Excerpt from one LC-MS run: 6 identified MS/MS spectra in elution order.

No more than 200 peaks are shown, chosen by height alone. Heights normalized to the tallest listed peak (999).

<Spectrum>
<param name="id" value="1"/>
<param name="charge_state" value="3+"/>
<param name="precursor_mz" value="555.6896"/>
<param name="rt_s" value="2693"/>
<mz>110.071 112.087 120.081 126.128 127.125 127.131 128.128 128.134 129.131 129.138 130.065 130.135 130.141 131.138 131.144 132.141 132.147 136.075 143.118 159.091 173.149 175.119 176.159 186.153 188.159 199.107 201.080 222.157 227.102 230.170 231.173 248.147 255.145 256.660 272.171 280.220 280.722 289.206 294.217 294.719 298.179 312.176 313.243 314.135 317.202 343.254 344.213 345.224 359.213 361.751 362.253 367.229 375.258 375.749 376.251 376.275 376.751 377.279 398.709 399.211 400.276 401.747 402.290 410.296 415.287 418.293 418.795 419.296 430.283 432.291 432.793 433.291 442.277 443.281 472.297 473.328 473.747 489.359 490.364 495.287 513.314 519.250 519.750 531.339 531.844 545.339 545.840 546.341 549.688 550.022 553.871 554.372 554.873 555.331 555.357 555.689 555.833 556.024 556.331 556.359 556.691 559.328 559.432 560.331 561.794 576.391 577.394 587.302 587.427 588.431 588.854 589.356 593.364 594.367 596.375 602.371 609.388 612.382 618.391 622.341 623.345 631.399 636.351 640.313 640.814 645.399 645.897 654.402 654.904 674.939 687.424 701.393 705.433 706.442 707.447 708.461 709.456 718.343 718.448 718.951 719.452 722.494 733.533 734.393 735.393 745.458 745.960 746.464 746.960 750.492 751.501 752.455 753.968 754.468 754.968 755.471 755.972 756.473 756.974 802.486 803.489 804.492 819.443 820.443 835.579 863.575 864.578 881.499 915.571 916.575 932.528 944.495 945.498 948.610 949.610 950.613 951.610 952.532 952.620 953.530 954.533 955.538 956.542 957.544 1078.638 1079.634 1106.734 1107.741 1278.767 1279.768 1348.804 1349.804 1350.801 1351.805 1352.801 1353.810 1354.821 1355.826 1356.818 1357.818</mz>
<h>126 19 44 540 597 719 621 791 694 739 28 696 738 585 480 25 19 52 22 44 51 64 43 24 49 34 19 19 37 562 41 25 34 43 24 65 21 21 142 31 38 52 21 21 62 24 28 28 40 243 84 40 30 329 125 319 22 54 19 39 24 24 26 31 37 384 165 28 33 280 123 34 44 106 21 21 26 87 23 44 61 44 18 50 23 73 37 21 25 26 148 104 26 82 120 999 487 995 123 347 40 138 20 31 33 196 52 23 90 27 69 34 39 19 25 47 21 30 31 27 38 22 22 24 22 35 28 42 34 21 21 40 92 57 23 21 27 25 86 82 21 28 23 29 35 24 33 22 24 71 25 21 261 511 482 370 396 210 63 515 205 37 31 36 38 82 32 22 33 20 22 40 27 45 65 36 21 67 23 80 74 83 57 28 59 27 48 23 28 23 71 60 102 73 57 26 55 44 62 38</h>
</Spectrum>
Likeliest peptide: (+229.16)-K(+229.16)YLPESLK(+229.16) - 0.99
Formula: C70[13C]12H136N13[15N]3O19; Theoretical neutral mass: 1664.0481 Da; Bond coverage: 7 of 7; Observed mass: 1664.047 Da
Explained peaks:
126.128: reporter ion
127.125: reporter ion
127.131: reporter ion
128.128: reporter ion
128.134: reporter ion
129.131: reporter ion
129.138: reporter ion
130.135: reporter ion
130.141: reporter ion
131.138: reporter ion
131.144: reporter ion
132.141: reporter ion M+1
132.147: reporter ion M+1
136.075: imm Y
230.170: whole tag
231.173: whole tag M+1
294.217: b1++
294.719: b1++ M+1
314.135: int. PES
344.213: y4-H2O++
375.749: b2++
376.251: b2++ M+1
376.275: y1
376.751: b2++ M+2
377.279: y1 M+1
401.747: y5++
432.291: b3++
432.793: b3++ M+1
433.291: b3++ M+2
489.359: y2
490.364: y2 M+1
545.339: b5++
545.840: b5++ M+1
546.341: b5++ M+2
549.688: parent-H2O+++
550.022: parent-H2O+++ M+1
555.689: parent+++
556.024: parent+++ M+1
556.359: parent+++ M+2
556.691: parent+++ M+3
559.432: a1
576.391: y3
577.394: y3 M+1
587.427: b1
588.431: b1 M+1
588.854: b6++
589.356: b6++ M+1
645.399: b7++
645.897: b7++ M+1
687.424: y4-H2O
705.433: y4
706.442: y4 M+1
707.447: y4 M+2
722.494: a2
750.492: b2
751.501: b2 M+1
802.486: y5
803.489: y5 M+1
804.492: y5 M+2
835.579: a3
863.575: b3
864.578: b3 M+1
915.571: y6
916.575: y6 M+1
1078.638: y7
1079.634: y7 M+1

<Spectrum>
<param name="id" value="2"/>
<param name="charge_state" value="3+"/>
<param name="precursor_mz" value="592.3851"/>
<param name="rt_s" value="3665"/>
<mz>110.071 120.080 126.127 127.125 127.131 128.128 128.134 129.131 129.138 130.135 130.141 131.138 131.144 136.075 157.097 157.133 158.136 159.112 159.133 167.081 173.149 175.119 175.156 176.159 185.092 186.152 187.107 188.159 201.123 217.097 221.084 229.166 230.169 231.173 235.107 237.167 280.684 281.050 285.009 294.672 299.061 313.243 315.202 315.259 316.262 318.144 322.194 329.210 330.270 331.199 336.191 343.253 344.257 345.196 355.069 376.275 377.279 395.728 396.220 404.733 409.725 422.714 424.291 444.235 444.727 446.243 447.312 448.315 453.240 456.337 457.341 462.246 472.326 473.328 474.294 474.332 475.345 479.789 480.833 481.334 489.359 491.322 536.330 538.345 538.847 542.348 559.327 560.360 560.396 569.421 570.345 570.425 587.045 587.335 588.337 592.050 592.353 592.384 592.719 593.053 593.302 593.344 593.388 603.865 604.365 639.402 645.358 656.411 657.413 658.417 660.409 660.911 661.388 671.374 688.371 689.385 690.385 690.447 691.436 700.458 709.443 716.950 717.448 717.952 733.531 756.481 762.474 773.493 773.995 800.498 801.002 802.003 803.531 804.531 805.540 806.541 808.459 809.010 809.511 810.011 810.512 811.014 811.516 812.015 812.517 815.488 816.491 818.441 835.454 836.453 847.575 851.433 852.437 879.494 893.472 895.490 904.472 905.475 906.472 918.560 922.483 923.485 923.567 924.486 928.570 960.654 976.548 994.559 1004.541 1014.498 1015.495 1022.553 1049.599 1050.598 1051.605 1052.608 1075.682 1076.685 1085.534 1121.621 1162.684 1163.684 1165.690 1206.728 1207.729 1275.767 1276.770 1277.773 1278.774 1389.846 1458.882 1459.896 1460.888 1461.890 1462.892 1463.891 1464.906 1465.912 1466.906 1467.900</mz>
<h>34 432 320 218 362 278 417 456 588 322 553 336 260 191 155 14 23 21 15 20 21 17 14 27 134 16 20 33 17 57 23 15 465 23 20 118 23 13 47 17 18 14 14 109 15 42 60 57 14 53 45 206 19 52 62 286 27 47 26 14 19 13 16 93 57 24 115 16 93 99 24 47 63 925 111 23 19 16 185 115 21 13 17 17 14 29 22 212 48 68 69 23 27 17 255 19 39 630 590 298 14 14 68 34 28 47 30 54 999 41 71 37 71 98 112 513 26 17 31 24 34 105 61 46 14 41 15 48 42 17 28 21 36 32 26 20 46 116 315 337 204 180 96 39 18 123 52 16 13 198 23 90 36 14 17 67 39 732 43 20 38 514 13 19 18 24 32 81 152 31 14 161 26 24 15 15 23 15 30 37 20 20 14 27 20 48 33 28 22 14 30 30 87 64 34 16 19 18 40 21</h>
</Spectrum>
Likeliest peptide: (+229.16)-ILLMDLNK(+229.16)K(+229.16) - 0.90
Formula: C73[13C]12H150N15[15N]3O19S; Theoretical neutral mass: 1774.1359 Da; Bond coverage: 8 of 8; From protein: Serum paraoxonase/arylesterase 1 (Pon1, P52430); Observed mass: 1774.133 Da
Explained peaks:
126.127: reporter ion
127.125: reporter ion
127.131: reporter ion
128.128: reporter ion
128.134: reporter ion
129.131: reporter ion
129.138: reporter ion
130.135: reporter ion
130.141: reporter ion
131.138: reporter ion
131.144: reporter ion
230.169: whole tag
231.173: whole tag M+1
315.259: a1
316.262: a1 M+1
343.253: b1
344.257: b1 M+1
376.275: y1
377.279: y1 M+1
424.291: y3++
456.337: b2
457.341: b2 M+1
480.833: y4++
481.334: y4++ M+1
538.345: y5++
538.847: y5++ M+1
569.421: b3
570.425: b3 M+1
592.384: parent+++
592.719: parent+++ M+1
593.053: parent+++ M+2
593.388: parent+++ M+3
603.865: y6++
604.365: y6++ M+1
660.409: y7++
660.911: y7++ M+1
691.436: b8-H2O++
700.458: b4
716.950: y8++
717.448: y8++ M+1
717.952: y8++ M+2
733.531: y2
815.488: b5
816.491: b5 M+1
847.575: y3
928.570: b6
960.654: y4
1075.682: y5
1076.685: y5 M+1
1206.728: y6
1207.729: y6 M+1
Likely co-fragmented peptide: (+229.16)-IMNTFSVVPSPK(+229.16) (3+, m/z 593.35): y2 473.328, b2 474.294, y3 560.360, b3 588.337, y4 657.413, b4 689.385, y5 756.481, b5 836.453, b6 923.485, b7 1022.553, b8 1121.621

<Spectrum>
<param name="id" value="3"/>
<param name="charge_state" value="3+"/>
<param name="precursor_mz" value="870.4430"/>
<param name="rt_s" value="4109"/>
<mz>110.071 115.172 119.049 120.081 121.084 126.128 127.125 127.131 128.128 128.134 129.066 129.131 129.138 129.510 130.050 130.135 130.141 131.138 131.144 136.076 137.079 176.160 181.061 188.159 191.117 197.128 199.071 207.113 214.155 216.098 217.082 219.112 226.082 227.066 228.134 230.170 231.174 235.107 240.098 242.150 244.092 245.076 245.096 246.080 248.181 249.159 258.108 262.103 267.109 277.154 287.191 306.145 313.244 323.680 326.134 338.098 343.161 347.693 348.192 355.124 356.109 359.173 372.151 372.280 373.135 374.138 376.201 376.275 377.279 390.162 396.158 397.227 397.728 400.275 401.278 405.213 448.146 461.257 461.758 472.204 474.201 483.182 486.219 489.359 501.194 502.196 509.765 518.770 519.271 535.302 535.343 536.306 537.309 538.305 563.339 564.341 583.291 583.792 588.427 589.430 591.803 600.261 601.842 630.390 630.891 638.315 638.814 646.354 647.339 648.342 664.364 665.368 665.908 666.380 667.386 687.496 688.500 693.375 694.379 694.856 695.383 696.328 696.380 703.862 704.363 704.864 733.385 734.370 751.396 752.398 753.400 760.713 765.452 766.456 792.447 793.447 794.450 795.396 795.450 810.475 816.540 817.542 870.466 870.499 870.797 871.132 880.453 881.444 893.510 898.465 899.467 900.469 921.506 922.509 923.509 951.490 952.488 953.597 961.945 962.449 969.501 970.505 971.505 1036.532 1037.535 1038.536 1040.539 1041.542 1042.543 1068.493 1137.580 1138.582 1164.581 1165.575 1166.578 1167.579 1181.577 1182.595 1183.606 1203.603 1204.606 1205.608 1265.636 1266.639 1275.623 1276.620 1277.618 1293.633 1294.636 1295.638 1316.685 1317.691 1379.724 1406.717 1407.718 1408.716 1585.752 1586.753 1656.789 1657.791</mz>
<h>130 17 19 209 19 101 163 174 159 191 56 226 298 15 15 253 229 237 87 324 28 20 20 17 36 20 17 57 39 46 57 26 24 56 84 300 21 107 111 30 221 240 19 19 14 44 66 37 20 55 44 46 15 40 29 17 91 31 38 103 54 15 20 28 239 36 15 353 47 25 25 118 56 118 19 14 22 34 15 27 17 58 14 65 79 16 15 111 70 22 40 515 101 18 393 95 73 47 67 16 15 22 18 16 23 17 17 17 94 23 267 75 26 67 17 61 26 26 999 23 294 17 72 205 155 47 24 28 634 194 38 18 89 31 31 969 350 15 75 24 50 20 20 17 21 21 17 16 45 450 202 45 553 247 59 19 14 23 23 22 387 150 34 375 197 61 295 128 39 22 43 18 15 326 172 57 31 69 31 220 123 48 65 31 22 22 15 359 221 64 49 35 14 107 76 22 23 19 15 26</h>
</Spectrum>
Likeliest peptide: (+229.16)-GLYMVQDEQLYAAFSQC(+57.02)K(+229.16) - 0.99
Formula: C111[13C]8H183N25[15N]2O34S2; Theoretical neutral mass: 2608.3071 Da; Bond coverage: 17 of 17; From protein: Dihydropyrimidinase (Dpys, Q9EQF5); Observed mass: 2608.307 Da
Explained peaks:
120.081: imm F
121.084: imm F M+1
126.128: reporter ion
127.125: reporter ion
127.131: reporter ion
128.128: reporter ion
128.134: reporter ion
129.131: reporter ion
129.138: reporter ion
130.135: reporter ion
130.141: reporter ion
131.138: reporter ion
131.144: reporter ion
136.076: imm Y
137.079: imm Y M+1
191.117: int. AF-CO
207.113: int. YA-CO
214.155: int. QL-CO
216.098: int. SQ
217.082: int. DE-CO
219.112: int. AF
227.066: int. DE-H2O
228.134: int. VQ
230.170: whole tag
231.174: whole tag M+1
235.107: int. YA
240.098: int. EQ-H2O
242.150: int. QL
244.092: int. QD
245.076: int. DE
245.096: int. QD M+1
246.080: int. DE M+1
249.159: int. LY-CO
258.108: int. EQ
277.154: int. LY
287.191: b1
306.145: int. YAA
343.161: int. VQD
348.192: int. LYA
355.124: int. QDE-H2O
359.173: int. MVQ
372.280: a2
373.135: int. QDE
374.138: int. QDE M+1
376.201: y4++
376.275: y1
377.279: y1 M+1
400.275: b2
401.278: b2 M+1
405.213: int. QLY
472.204: int. VQDE
474.201: int. MVQD
486.219: int. DEQL
501.194: int. QDEQ
502.196: int. QDEQ M+1
535.343: a3
536.306: y2
537.309: y2 M+1
563.339: b3
564.341: b3 M+1
646.354: y3-H2O
647.339: y3-NH3
648.342: y3-NH3 M+1
664.364: y3
665.368: y3 M+1
666.380: a4
667.386: a4 M+1
694.379: b4
695.383: b4 M+1
696.380: b4 M+2
733.385: y4-H2O
734.370: y4-NH3
751.396: y4
752.398: y4 M+1
753.400: y4 M+2
765.452: a5
766.456: a5 M+1
793.447: b5
794.450: b5 M+1
795.450: b5 M+2
880.453: y5-H2O
881.444: y5-NH3
893.510: a6
898.465: y5
899.467: y5 M+1
900.469: y5 M+2
921.506: b6
922.509: b6 M+1
923.509: b6 M+2
951.490: y6-H2O
952.488: y6-H2O M+1
969.501: y6
970.505: y6 M+1
971.505: y6 M+2
1036.532: b7
1037.535: b7 M+1
1038.536: b7 M+2
1040.539: y7
1041.542: y7 M+1
1042.543: y7 M+2
1137.580: a8
1138.582: a8 M+1
1165.575: b8
1166.578: b8 M+1
1167.579: b8 M+2
1203.603: y8
1204.606: y8 M+1
1205.608: y8 M+2
1265.636: a9
1266.639: a9 M+1
1275.623: b9-H2O
1276.620: b9-H2O M+1
1277.618: b9-H2O M+2
1293.633: b9
1294.636: b9 M+1
1295.638: b9 M+2
1316.685: y9
1317.691: y9 M+1
1406.717: b10
1407.718: b10 M+1
1408.716: b10 M+2

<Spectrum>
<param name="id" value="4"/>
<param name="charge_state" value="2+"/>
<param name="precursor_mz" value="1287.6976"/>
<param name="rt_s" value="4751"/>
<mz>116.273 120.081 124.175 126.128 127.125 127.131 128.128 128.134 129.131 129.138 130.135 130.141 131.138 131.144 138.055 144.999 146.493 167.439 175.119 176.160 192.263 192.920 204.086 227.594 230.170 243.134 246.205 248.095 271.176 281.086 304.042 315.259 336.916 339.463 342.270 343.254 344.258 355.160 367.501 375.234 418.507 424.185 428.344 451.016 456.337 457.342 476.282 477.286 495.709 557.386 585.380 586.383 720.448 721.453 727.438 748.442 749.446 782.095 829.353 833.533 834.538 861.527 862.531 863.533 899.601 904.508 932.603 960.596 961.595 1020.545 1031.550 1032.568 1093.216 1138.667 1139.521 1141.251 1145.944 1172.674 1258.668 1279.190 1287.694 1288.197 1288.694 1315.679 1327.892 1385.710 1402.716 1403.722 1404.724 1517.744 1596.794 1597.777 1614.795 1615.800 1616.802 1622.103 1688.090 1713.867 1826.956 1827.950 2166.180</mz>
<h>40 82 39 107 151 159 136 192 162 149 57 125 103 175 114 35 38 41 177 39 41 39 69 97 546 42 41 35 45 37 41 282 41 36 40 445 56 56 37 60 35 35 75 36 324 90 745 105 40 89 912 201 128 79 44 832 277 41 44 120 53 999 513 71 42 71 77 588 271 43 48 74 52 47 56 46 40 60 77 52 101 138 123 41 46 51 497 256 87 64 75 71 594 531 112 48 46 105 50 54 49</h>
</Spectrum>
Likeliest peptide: (+229.16)-IIEYLVPDSGPEQSLLDTSLR - 0.99
Formula: C112[13C]4H189N26[15N]O38; Theoretical neutral mass: 2573.3791 Da; Bond coverage: 15 of 20; From protein: Formimidoyltransferase-cyclodeaminase (Ftcd, Q91XD4); Observed mass: 2573.381 Da
Explained peaks:
126.128: reporter ion
127.125: reporter ion
127.131: reporter ion
128.128: reporter ion
128.134: reporter ion
129.131: reporter ion
129.138: reporter ion
130.135: reporter ion
130.141: reporter ion
131.138: reporter ion
131.144: reporter ion
175.119: y1
230.170: whole tag
243.134: int. IE
271.176: y2-NH3
315.259: a1
343.254: b1
344.258: b1 M+1
355.160: int. PEQ
375.234: y3
428.344: a2
456.337: b2
457.342: b2 M+1
476.282: y4
477.286: y4 M+1
557.386: a3
585.380: b3
586.383: b3 M+1
720.448: a4
721.453: a4 M+1
748.442: b4
749.446: b4 M+1
833.533: a5
834.538: a5 M+1
861.527: b5
862.531: b5 M+1
863.533: b5 M+2
904.508: y8
932.603: a6
960.596: b6
961.595: b6 M+1
1032.568: y9
1172.674: b8
1258.668: y11
1279.190: parent-NH3++
1287.694: parent++
1288.197: parent++ M+1
1288.694: parent++ M+2
1315.679: y12
1402.716: y13
1403.722: y13 M+1
1404.724: y13 M+2
1517.744: y14
1596.794: y15-H2O
1597.777: y15-NH3
1614.795: y15
1615.800: y15 M+1
1616.802: y15 M+2
1713.867: y16
1826.956: y17
1827.950: y17 M+1

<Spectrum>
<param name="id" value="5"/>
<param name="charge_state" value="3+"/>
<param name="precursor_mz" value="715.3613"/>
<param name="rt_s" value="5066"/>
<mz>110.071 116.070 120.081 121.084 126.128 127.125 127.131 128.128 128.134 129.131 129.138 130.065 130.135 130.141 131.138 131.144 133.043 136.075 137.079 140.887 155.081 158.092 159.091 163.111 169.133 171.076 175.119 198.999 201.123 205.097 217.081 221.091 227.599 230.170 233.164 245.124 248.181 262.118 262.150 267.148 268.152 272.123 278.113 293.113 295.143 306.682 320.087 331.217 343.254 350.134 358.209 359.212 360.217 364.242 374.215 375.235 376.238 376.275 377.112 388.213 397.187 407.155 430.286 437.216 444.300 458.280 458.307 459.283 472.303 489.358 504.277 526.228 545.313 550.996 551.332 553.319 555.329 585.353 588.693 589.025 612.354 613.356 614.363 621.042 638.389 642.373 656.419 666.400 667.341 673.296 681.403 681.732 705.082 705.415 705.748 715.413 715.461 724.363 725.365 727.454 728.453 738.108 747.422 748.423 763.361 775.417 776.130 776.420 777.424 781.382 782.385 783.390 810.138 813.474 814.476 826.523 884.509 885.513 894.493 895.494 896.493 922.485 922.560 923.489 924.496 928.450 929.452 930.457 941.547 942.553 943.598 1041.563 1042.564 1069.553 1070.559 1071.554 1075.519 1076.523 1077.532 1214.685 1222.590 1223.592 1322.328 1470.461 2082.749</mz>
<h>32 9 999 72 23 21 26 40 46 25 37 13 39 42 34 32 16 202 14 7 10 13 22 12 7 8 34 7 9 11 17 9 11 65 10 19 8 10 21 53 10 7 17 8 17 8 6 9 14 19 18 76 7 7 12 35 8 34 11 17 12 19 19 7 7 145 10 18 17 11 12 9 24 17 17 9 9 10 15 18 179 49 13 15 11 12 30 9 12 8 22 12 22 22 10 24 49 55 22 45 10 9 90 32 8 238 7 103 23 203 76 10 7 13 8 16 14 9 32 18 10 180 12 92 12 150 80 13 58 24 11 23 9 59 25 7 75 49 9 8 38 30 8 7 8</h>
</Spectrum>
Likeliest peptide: (+229.16)-EVPGYFFFFGGYELSR - 0.99
Formula: C103[13C]4H143N20[15N]O26; Theoretical neutral mass: 2143.0618 Da; Bond coverage: 15 of 15; From protein: Mitochondrial ornithine transporter 1 (Slc25a15, Q9WVD5); Observed mass: 2143.062 Da
Explained peaks:
120.081: imm F
121.084: imm F M+1
126.128: reporter ion
127.125: reporter ion
127.131: reporter ion
128.128: reporter ion
128.134: reporter ion
129.131: reporter ion
129.138: reporter ion
130.135: reporter ion
130.141: reporter ion
131.138: reporter ion
131.144: reporter ion
136.075: imm Y
137.079: imm Y M+1
155.081: int. PG
158.092: y1-NH3
175.119: y1
201.123: int. LS
205.097: int. FG
221.091: int. GY
230.170: whole tag
245.124: y2-NH3
262.118: int. FGG
262.150: y2
267.148: int. FF-CO
268.152: int. FF-CO M+1
278.113: int. GGY
293.113: int. YE
295.143: int. FF
331.217: a1
350.134: int. GYE
358.209: y3-NH3
359.212: b1
360.217: b1 M+1
375.235: y3
376.238: y3 M+1
407.155: int. GGYE
430.286: a2
458.280: b2
459.283: b2 M+1
504.277: y4
555.329: b3
612.354: b4
613.356: b4 M+1
614.363: b4 M+2
667.341: y5
724.363: y6
725.365: y6 M+1
747.422: a5
748.423: a5 M+1
775.417: b5
776.420: b5 M+1
777.424: b5 M+2
781.382: y7
782.385: y7 M+1
783.390: y7 M+2
894.493: a6
895.494: a6 M+1
896.493: a6 M+2
922.485: b6
923.489: b6 M+1
924.496: b6 M+2
928.450: y8
929.452: y8 M+1
930.457: y8 M+2
1041.563: a7
1042.564: a7 M+1
1069.553: b7
1070.559: b7 M+1
1071.554: b7 M+2
1075.519: y9
1076.523: y9 M+1
1077.532: y9 M+2
1222.590: y10
1223.592: y10 M+1

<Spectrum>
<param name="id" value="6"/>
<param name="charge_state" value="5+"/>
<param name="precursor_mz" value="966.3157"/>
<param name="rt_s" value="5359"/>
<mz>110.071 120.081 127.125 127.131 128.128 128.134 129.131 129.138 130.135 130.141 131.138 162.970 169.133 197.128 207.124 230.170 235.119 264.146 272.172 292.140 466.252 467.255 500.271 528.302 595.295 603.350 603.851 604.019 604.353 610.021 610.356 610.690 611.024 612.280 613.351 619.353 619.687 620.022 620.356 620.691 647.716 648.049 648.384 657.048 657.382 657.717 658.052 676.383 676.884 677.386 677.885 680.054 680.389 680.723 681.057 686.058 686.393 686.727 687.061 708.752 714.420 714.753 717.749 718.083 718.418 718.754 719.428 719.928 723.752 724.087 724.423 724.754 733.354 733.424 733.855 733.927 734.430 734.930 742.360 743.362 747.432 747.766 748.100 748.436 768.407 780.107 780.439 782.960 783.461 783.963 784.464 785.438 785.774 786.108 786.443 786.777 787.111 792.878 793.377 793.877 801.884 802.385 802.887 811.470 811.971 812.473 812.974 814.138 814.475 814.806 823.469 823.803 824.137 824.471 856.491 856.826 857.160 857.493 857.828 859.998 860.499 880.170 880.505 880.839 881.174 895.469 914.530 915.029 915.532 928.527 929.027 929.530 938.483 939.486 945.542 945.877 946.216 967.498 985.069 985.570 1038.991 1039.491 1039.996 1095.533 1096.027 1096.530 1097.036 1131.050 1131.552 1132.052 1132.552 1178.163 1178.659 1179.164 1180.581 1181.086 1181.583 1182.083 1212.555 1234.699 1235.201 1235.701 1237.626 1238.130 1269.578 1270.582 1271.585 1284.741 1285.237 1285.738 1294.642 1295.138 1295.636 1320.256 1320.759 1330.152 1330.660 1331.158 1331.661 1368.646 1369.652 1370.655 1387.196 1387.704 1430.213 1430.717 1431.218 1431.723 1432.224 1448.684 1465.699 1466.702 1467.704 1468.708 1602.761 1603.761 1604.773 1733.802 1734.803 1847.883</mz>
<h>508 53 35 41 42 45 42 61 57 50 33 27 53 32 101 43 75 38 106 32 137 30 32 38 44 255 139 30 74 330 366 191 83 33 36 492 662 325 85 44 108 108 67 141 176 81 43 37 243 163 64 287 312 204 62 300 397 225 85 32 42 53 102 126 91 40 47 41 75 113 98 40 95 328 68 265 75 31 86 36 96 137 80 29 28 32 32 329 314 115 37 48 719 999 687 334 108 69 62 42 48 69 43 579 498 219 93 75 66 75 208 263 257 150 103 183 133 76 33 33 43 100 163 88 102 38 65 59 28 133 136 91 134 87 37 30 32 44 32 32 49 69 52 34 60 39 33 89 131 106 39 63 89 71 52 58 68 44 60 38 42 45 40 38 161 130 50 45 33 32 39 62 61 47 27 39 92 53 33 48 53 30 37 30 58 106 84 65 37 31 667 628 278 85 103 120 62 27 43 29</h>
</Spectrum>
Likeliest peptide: (+229.16)-FLQDK(+229.16)DFLVGPHISLADLVAITELMHPVGGGC(+57.02)PVFEGHPR - 0.99
Formula: C215[13C]8H346N54[15N]2O59S2; Theoretical neutral mass: 4826.5446 Da; Bond coverage: 27 of 39; From protein: Glutathione S-transferase theta-1 (Gstt1, Q64471); Observed mass: 4826.542 Da
Explained peaks:
110.071: imm H
120.081: imm F
127.125: reporter ion
127.131: reporter ion
128.128: reporter ion
128.134: reporter ion
129.131: reporter ion
129.138: reporter ion
130.135: reporter ion
130.141: reporter ion
131.138: reporter ion
169.133: int. PV-CO
197.128: int. PV
207.124: int. PH-CO
230.170: whole tag
235.119: int. PH
272.172: y2
292.140: int. GPH
466.252: y4
467.255: y4 M+1
595.295: y5
603.350: b6++
603.851: b6++ M+1
604.353: b6++ M+2
619.353: b12+++
619.687: b12+++ M+1
620.022: b12+++ M+2
620.356: int. K(+229.16)DF
657.048: b13+++
657.382: b13+++ M+1
657.717: b13+++ M+2
658.052: b13+++ M+3
676.884: b7++
677.386: b7++ M+1
677.885: b7++ M+2
686.058: b14+++
686.393: b14+++ M+1
686.727: b14+++ M+2
687.061: b14+++ M+3
723.752: b15+++
724.087: b15+++ M+1
724.423: b15+++ M+2
724.754: b15+++ M+3
733.354: y14++
733.424: b8++
733.855: y14++ M+1
733.927: b8++ M+1
734.430: b8++ M+2
734.930: b8++ M+3
742.360: y6
743.362: y6 M+1
747.432: b16+++
747.766: b16+++ M+1
748.100: b16+++ M+2
748.436: b16+++ M+3
782.960: b9++
783.461: b9++ M+1
783.963: b9++ M+2
784.464: b9++ M+3
785.774: b17+++
786.108: b17+++ M+1
786.443: b17+++ M+2
786.777: b17+++ M+3
792.878: y15-H2O++
793.377: y15-H2O++ M+1
793.877: y15-H2O++ M+2
801.884: y15++
802.385: y15++ M+1
802.887: y15++ M+2
811.470: b10++
811.971: b10++ M+1
812.473: b10++ M+2
812.974: b10++ M+3
823.469: b18+++
823.803: b18+++ M+1
824.137: b18+++ M+2
824.471: b18+++ M+3
856.491: b19+++
856.826: b19+++ M+1
857.160: b19+++ M+2
857.493: b19+++ M+3
859.998: b11++
860.499: b11++ M+1
880.170: b20+++
880.505: b20+++ M+1
880.839: b20+++ M+2
881.174: b20+++ M+3
928.527: b12++
929.027: b12++ M+1
929.530: b12++ M+2
938.483: y8
939.486: y8 M+1
985.069: b13++
985.570: b13++ M+1
1038.991: y19++
1039.491: y19++ M+1
1039.996: y19++ M+2
1095.533: y20++
1096.027: y20++ M+1
1096.530: y20++ M+2
1097.036: y20++ M+3
1131.050: y21++
1131.552: y21++ M+1
1132.052: y21++ M+2
1132.552: y21++ M+3
1178.163: b17++
1178.659: b17++ M+1
1179.164: b17++ M+2
1180.581: y22++
1181.086: y22++ M+1
1181.583: y22++ M+2
1182.083: y22++ M+3
1212.555: y11
1234.699: b18++
1235.201: b18++ M+1
1235.701: b18++ M+2
1269.578: y12
1270.582: y12 M+1
1271.585: y12 M+2
1294.642: y24++
1295.138: y24++ M+1
1295.636: y24++ M+2
1330.152: y25++
1330.660: y25++ M+1
1331.158: y25++ M+2
1331.661: y25++ M+3
1368.646: y13
1369.652: y13 M+1
1370.655: y13 M+2
1430.213: y27++
1430.717: y27++ M+1
1431.218: y27++ M+2
1431.723: y27++ M+3
1448.684: y14-NH3
1465.699: y14
1466.702: y14 M+1
1467.704: y14 M+2
1468.708: y14 M+3
1602.761: y15
1603.761: y15 M+1
1604.773: y15 M+2
1733.802: y16
1734.803: y16 M+1

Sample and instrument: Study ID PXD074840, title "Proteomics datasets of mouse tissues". The material is from Mus musculus. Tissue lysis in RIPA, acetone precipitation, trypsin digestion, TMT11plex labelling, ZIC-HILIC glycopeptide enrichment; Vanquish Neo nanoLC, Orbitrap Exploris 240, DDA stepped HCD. Recorded for this sample: strain: C57BL/6N; sex: male and female mixed in TMT set. Proteolytic enzyme: trypsin. Fragmentation: HCD; instrument: Orbitrap Exploris 240.